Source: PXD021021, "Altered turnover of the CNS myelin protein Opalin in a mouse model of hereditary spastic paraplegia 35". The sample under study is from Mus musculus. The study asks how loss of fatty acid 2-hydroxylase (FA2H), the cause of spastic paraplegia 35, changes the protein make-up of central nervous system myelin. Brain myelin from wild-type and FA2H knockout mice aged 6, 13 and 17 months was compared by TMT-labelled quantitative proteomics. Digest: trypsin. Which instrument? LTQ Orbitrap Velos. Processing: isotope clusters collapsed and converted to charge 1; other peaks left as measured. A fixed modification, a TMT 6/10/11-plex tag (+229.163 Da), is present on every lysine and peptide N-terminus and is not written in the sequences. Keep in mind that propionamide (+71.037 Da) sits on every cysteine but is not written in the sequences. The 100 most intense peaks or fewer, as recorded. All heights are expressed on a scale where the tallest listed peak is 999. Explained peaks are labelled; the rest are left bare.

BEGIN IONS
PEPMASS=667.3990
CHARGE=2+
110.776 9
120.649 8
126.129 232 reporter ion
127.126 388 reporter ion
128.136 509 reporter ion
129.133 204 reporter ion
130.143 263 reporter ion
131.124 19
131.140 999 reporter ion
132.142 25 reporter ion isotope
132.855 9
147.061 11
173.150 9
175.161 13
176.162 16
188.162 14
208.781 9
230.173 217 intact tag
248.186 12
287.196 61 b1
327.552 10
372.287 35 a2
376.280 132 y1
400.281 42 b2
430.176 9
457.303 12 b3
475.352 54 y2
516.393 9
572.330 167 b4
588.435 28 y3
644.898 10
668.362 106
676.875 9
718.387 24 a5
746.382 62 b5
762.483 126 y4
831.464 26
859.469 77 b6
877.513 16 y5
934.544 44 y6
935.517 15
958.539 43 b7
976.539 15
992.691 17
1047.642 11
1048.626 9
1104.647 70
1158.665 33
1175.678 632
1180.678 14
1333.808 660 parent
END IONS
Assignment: GLGDCLVK [0.99]
Modified residues: only the fixed ones
Precursor mass error: -0.5 ppm
Matched intensity: 80%
Bonds covered: 7 of 7
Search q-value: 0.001
Protein's organism: Mus musculus
Measured neutral mass: 1332.783 Da